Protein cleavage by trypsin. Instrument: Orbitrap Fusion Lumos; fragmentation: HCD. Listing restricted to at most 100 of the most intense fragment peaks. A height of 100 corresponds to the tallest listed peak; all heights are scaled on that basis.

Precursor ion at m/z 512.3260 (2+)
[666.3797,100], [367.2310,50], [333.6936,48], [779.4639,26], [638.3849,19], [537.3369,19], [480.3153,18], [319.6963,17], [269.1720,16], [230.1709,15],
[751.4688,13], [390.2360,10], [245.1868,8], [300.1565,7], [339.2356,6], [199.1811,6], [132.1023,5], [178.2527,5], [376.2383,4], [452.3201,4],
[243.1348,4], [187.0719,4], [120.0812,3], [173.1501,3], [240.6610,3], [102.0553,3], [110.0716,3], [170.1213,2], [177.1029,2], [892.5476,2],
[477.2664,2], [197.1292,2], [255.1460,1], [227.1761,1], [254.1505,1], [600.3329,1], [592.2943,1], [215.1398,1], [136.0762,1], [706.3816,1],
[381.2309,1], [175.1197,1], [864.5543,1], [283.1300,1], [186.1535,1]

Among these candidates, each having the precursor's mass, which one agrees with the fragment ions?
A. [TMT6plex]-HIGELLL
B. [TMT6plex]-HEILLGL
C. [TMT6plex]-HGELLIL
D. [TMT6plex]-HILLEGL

A = [TMT6plex]-HIGELLL.

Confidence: 98%
Interpreted peaks: 666.3797 is b4, 367.2310 is b1, 333.6936 is b4++, 779.4639 is b5, 638.3849 is a4, 537.3369 is b3, 480.3153 is b2, 230.1709 is whole tag, 751.4688 is a5, 390.2360 is b5++, 245.1868 is y2, 300.1565 is int. IGE, 339.2356 is a1, 132.1023 is y1, 452.3201 is a2, 243.1348 is int. EL, 187.0719 is int. GE, 102.0553 is E immonium, 110.0716 is H immonium, 892.5476 is b6, 227.1761 is y2-H2O, 215.1398 is int. EL-CO, 381.2309 is b5-H2O++, 864.5543 is a6